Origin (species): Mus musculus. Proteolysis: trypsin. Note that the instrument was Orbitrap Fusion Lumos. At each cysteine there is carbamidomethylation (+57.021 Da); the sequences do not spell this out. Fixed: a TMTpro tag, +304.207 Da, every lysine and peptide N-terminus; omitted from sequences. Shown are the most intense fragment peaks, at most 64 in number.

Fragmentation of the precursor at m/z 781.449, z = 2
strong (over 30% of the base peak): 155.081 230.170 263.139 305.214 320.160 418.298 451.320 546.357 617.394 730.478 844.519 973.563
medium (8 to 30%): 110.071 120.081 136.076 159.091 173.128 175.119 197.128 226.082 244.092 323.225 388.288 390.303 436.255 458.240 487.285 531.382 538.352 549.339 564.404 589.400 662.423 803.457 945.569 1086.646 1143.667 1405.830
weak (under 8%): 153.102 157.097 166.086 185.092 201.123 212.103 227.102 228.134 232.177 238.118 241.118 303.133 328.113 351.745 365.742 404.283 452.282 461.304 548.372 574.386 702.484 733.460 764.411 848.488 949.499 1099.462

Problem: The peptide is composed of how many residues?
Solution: 12 residues.

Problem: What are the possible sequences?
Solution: IQAINEIGVGPF (almost certain, 99%)

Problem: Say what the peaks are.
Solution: 166.086 (y1); 263.139 (y2); 320.160 (y3); 418.298 (b1); 546.357 (b2); 617.394 (b3); 730.478 (b4); 844.519 (b5); 973.563 (b6); 1086.646 (b7); 1143.667 (b8); 390.303 (a1); 589.400 (a3); 702.484 (a4); 945.569 (a6); 155.081 (int GP); 157.097 (int GV); 226.082 (int NE-H2O); 228.134 (int IN); 244.092 (int NE); 120.081 (imm F); 305.214 (whole tag)

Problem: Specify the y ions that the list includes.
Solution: y1, y2 and y3.

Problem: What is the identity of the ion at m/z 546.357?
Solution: m/z 546.357 = b2; the first 2 residues (IQ), charge 1+.

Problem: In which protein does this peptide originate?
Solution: Fibronectin type III domain-containing protein 3B (Fndc3b, Q6NWW9), residues 938 to 949.

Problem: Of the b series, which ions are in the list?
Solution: b1, b2, b3, b4, b5, b6, b7 and b8.